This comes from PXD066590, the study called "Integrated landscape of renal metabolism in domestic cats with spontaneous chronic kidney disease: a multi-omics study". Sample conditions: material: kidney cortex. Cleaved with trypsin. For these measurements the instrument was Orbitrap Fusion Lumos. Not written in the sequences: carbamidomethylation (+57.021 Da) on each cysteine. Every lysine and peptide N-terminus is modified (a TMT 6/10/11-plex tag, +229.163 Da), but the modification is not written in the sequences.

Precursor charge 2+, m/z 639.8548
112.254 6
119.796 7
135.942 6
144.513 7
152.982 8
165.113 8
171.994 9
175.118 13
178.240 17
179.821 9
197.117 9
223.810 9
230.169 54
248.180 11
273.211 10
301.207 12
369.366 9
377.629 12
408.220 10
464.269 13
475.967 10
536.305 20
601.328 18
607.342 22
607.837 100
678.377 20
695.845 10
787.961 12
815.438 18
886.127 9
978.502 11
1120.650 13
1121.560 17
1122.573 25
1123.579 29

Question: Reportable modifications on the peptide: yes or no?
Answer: The answer is no.

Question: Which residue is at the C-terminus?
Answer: Lysine, symbol K.

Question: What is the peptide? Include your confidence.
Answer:
1. AYHAACK [confident]

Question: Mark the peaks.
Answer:
  536.305 y2
  607.342 y3
  678.377 y4
  815.438 y5
  408.220 y5++
  978.502 y6
  301.207 b1
  464.269 b2
  601.328 b3
  273.211 a1
  230.169 whole tag

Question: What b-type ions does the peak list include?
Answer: b1, b2 and b3.

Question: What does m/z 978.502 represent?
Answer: That peak, m/z 978.502, is y6: the last 6 residues (YHAACK), charge 1+.